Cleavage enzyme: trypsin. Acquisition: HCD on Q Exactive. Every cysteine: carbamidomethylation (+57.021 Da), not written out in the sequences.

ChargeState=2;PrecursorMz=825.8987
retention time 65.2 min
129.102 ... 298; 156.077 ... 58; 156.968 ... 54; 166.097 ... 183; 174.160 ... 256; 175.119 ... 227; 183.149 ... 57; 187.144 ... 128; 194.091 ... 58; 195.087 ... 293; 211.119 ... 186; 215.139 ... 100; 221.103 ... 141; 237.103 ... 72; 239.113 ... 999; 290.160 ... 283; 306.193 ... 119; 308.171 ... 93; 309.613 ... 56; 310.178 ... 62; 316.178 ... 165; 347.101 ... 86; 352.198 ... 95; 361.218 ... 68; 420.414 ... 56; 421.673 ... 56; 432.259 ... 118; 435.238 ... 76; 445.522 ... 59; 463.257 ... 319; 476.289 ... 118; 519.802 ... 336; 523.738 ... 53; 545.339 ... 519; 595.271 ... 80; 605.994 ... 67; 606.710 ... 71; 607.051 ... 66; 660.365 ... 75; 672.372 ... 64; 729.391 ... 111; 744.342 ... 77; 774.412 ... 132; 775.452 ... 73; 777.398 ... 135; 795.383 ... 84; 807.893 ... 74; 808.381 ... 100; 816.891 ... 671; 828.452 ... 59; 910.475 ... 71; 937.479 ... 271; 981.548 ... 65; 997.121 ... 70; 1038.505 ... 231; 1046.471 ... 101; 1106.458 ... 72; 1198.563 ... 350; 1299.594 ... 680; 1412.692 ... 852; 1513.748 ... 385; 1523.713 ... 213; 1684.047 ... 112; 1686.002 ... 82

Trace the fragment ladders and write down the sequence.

Taking the precursor at m/z 825.8987 with its charge of 2+, we get a neutral mass of 1649.783 Da.

y ions in order from the C-terminus, measured from water plus a proton (19.018):
y1 175.119: +156.101 = R
y 361.218: +186.099 = possibly W, or S + V
y 432.259: +71.041 = A
y 545.339: +113.080 = L/I
y 660.365: +115.026 = D
y 774.412: +114.047 = N
y 937.479: +163.067 = Y
y 1198.563: +261.084 = possibly C(+57.02) + T, or M(+15.99) + N
y 1299.594: +101.031 = T
y 1412.692: +113.098 = L/I
y 1513.748: +101.056 = T
Intact peptide (MH+) less the final y ion: 137.04 = H

Here is the b series, read from the N-terminus and starting from a proton (1.007):
b2 239.113: +238.106 = possibly H + T
b3 352.198: +113.085 = L/I
b 1106.458: +754.260 = a gap, left open

What the steps support is HTLT{261.084}YNDLA{186.099}R; they leave the rest open. L stands for leucine or isoleucine, which have the same mass.

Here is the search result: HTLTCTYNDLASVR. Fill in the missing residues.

The gap of 261.084 is C[Carbamidomethyl]T, calculated 261.078.
The gap of 186.099 is SV, calculated 186.100.
Its calculated mass is 1649.783 Da, and the precursor gives 1649.783.

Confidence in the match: confident
Peaks accounted for: b2 = 239.113; y12 = 1412.692; y11 = 1299.594; precursor-H2O 2+ = 816.891; y5 = 545.339; y13 = 1513.748; y10 = 1198.563; y8 = 937.479; y9 = 1038.505; y1 = 175.119; a2 = 211.119; b2-H2O = 221.103; y7 = 774.412; int. TL-CO = 187.144; y4 = 432.259; int. TL = 215.139; b3 = 352.198; b5-H2O = 595.271; b4-H2O = 435.238; y6 = 660.365; b9 = 1106.458; y3 = 361.218